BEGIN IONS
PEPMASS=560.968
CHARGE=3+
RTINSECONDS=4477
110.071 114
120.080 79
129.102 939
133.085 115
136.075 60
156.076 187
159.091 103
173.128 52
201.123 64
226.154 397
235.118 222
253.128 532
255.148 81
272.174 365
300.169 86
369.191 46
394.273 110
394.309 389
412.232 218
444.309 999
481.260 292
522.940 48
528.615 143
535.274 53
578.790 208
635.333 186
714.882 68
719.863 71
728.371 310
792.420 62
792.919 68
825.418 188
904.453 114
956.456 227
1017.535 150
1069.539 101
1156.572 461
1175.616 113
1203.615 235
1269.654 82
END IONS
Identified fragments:
- y1 +H, 156.076
- y2 +P, 253.128
- y7, 825.418
- y8 +M, 956.456
- y9 +I, 1069.539
- y9++, 535.274
- y10 +S, 1156.572
- y10++, 578.790
- y11 +I, 1269.654
- y11++, 635.333
- y12++ +W, 728.371
- y13++ +K, 792.420
- y13+++, 528.615
- b2 +PK, 226.154
- b3 +W, 412.232
- b12++, 714.882
- y2-H2O, 235.118
- y12-NH3++, 719.863
- internal IS-CO, 173.128
- internal IS, 201.123
- internal WI-CO, 272.174
- internal WI, 300.169
- Imm-H, 110.071
- Imm-W, 159.091
- y13++ isotope, 792.919
Rank 1: PKWISIMTERSVPH
Reliability: high
Not ruled out: n/a
Mods: none; Molecular formula: C76H121N21O20S; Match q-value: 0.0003; Neutral mass: 1679.882 Da; Order taken from the database: T8-V12

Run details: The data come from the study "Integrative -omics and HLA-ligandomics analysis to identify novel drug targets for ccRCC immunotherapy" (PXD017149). This sample is of Homo sapiens origin. Sample details: material: tumor tissue; clinical group: clear cell renal cell carcinoma; extract: HLA class II peptides (Tü39 and L243 immunoprecipitation). The spectra come from peptides that were not subjected to protease digestion. Mass spectrometer LTQ Orbitrap, fragmentation HCD.